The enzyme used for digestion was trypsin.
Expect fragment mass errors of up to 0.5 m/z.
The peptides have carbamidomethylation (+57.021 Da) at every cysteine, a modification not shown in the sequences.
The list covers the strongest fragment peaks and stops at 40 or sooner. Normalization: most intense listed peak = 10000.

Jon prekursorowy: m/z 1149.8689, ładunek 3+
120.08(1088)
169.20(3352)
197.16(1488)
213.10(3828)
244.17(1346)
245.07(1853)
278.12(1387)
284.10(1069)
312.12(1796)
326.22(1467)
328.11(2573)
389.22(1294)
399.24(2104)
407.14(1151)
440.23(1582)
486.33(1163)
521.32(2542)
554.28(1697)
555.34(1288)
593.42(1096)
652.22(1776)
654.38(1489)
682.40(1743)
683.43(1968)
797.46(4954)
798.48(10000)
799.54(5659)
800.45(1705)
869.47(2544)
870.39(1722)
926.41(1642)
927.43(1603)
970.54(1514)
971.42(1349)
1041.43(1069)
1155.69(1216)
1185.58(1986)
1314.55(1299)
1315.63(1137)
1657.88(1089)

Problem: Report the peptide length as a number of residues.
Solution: A total of 31 residues.

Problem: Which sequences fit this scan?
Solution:
- LERSPVDESGDEVQDPDVPVENATAPFFEMK 99%

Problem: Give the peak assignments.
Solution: 798.48 y6, 799.54 y6 iso1, 797.46 b7, 869.47 y7, 521.32 y9^2, 399.24 b3, 1185.58 b11, 683.43 y5-H2O or y12-H2O^2, 682.40 b6, 870.39 y7 iso1, 554.28 y4, 970.54 y8, 654.38 a6, 278.12 y2, 1314.55 b12, 389.22 y3-H2O, 1155.69 y10, 486.33 b4, 407.14 y3, 1315.63 b12 iso1, 593.42 b11^2, 120.08 immonium F, 1041.43 y9

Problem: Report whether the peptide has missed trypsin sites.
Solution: Cleavage did not occur after R3; the total is 1.

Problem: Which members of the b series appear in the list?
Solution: b3, b4, b6, b7, b11 and b12.

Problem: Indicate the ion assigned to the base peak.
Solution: m/z 798.48 is y6: the last 6 residues (PFFEMK), charge 1+.

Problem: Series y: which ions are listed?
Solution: y2, y3, y4, y6, y7, y8, y9 and y10.